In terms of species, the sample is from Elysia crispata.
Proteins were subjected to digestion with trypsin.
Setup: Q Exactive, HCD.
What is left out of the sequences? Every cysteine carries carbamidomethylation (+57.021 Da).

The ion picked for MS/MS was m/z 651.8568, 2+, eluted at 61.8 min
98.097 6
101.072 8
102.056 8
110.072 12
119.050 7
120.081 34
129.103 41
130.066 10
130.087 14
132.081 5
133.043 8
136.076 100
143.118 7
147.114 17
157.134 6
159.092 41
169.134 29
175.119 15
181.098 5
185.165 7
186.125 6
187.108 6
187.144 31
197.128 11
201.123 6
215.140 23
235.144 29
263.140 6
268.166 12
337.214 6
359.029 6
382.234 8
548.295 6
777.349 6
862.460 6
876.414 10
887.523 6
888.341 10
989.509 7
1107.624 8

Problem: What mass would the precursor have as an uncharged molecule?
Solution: With 1.00728 as the proton mass, (m/z − 1.00728) × 2 = 1301.699 Da.

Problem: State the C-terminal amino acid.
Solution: Arginine (R)

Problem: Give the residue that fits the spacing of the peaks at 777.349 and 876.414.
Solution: The match is valine (V): gap 99.065, residue mass 99.068.

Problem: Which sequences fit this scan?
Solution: TLVLVDDWSVR
P(correct): 99%

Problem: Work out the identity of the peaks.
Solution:
159.09,immonium W
175.12,y1
187.14,a2
197.13,b2-H2O
215.14,b2
777.35,y6
876.41,y7
989.51,y8

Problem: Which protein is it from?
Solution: Dolichyl-diphosphooligosaccharide--protein glycosyltransferase 48 kDa subunit (RRG08_023381, A0AAE1BEE9), residues 25 to 35.